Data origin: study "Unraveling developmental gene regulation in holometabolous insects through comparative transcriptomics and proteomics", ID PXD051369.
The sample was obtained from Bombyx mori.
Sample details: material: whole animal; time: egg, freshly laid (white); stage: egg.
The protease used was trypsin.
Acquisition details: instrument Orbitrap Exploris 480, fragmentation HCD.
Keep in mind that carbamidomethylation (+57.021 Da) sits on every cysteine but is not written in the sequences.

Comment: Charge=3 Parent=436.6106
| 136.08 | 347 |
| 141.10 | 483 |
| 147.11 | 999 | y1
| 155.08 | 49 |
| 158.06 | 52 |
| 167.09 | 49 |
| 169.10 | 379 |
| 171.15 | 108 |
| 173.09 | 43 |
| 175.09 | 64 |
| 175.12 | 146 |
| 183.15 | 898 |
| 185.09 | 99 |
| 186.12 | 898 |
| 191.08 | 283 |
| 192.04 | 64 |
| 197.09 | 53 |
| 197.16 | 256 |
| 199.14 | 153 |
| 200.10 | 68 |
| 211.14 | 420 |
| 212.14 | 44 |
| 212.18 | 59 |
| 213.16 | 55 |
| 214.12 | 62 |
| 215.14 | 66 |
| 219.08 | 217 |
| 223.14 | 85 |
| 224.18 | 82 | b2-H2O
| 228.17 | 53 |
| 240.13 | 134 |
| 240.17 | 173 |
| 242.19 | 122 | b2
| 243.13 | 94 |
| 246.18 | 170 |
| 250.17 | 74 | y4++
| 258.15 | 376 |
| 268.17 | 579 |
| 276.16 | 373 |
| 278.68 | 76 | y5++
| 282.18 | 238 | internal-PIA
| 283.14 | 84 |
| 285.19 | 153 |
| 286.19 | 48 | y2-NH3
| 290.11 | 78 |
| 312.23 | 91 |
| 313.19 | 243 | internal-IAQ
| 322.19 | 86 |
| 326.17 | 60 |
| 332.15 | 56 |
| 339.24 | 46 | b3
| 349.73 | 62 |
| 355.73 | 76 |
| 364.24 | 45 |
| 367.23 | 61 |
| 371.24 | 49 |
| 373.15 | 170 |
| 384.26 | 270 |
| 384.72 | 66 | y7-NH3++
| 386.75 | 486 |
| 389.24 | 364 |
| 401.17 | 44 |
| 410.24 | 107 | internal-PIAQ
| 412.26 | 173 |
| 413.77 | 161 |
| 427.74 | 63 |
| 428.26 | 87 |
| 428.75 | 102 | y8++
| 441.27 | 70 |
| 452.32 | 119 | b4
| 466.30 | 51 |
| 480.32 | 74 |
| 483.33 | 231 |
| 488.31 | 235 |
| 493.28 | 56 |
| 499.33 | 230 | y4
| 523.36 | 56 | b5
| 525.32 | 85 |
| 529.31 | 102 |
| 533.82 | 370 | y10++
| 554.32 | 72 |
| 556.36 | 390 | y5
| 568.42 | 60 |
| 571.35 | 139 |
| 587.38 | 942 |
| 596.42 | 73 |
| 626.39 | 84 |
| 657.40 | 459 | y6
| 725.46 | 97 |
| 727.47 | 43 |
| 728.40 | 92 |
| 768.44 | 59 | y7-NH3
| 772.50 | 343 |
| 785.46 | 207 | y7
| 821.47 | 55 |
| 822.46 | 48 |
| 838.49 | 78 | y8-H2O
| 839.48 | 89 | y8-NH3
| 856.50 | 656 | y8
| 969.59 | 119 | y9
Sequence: KIPIAQTGPVRK [99%]
Calculated mass: 1306.8085 Da
Explained intensity: 28%
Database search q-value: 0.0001
From protein: Heat shock protein hsp 19.9 (Hsp19.9, Q5R1P7)
Residues: 155-166
Neutral mass: 1306.810 Da
Residues the ladder does not order: K1-I2, P9-R11